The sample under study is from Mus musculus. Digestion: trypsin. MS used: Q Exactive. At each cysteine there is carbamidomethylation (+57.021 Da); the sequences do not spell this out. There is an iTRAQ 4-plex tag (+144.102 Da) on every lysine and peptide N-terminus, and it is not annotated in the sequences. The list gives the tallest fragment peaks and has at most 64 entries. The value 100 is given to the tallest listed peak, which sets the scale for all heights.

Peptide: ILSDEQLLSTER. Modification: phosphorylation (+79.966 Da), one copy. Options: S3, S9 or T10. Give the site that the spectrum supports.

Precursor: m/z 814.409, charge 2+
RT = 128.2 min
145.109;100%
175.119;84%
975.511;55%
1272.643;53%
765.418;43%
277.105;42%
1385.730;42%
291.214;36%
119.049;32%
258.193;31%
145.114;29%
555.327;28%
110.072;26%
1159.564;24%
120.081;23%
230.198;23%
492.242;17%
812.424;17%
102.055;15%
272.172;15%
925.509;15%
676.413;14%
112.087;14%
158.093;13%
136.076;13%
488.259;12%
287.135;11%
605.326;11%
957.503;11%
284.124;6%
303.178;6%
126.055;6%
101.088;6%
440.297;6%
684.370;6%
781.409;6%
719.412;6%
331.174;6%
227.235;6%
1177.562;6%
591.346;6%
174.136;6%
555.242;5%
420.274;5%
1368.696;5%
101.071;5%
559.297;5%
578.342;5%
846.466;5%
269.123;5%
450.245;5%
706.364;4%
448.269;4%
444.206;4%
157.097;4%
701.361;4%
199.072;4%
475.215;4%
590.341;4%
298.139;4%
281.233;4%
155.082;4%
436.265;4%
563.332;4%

The signal assigned to y8++ at 488.259, y4+ at 492.242 and y8+ at 975.511 is compatible with S3 and not with S9. There is a fit between y8++ at 488.259, y4+ at 492.242 and y8+ at 975.511 and S3, and none between y8++ at 488.259, y4+ at 492.242 and y8+ at 975.511 and T10. Site = S3; peptide = ILS[Phospho]DEQLLSTER.

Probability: 99%
Ions assigned: 175.119 = y1+, 492.242 = y4+, 605.326 = y5+, 846.466 = y7+, 975.511 = y8+, 488.259 = y8++, 258.193 = b1+, 158.093 = y1-NH3+, 287.135 = y2-NH3+, 475.215 = y4-NH3+, 957.503 = y8-H2O+, 1159.564 = y10-H3PO4+, 1272.643 = y11-H3PO4+, 440.297 = b3-H3PO4+, 555.327 = b4-H3PO4+, 684.370 = b5-H3PO4+, 812.424 = b6-H3PO4+, 925.509 = b7-H3PO4+, 230.198 = a1+, 765.418 = p-H3PO4++, 101.071 = imm. Q, 102.055 = imm. E, 112.087 = imm. R-NH3, 145.109 = tag ion